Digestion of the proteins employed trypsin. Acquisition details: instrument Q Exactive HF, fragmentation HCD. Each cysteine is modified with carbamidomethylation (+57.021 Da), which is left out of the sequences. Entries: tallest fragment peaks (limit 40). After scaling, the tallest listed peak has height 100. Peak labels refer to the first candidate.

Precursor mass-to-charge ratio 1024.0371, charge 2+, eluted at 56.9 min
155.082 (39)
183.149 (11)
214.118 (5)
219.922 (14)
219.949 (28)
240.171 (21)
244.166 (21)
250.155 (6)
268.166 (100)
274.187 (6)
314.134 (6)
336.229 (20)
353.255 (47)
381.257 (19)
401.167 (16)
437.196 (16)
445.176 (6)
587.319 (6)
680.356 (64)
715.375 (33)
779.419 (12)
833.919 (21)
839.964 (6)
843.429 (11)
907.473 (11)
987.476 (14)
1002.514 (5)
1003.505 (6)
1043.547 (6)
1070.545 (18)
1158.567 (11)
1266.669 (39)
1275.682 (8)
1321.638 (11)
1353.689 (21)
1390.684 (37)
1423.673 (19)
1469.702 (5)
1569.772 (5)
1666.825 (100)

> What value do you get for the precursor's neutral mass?
It comes to 2046.060 Da, via (m/z − 1.00728) × 2.

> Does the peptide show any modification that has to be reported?
Modifications to report: none.

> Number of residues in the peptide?
Its length is 19 residues.

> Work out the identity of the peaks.
b2+ 155.082; a3+ 240.171; y2+ 244.166; b3-H2O+ 250.155; b3+ 268.166; int(PTD) 314.134; int(PTDS) 401.167; int(PMAH) 437.196; int(PVYQV) 587.319; y6+ 680.356; y7+ 779.419; y15++ 833.919; y8+ 907.473; y9+ 1070.545; y11+ 1266.669; y12+ 1353.689; y14+ 1569.772

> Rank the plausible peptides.
GPLLPTDSPVYQVPMAHPK
How sure: 0.99

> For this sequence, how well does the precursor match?
-0.6 ppm, based on a calculated m/z of 1024.0377.

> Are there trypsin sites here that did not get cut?
None.

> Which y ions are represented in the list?
y2, y6, y7, y8, y9, y11, y12, y14 and y15.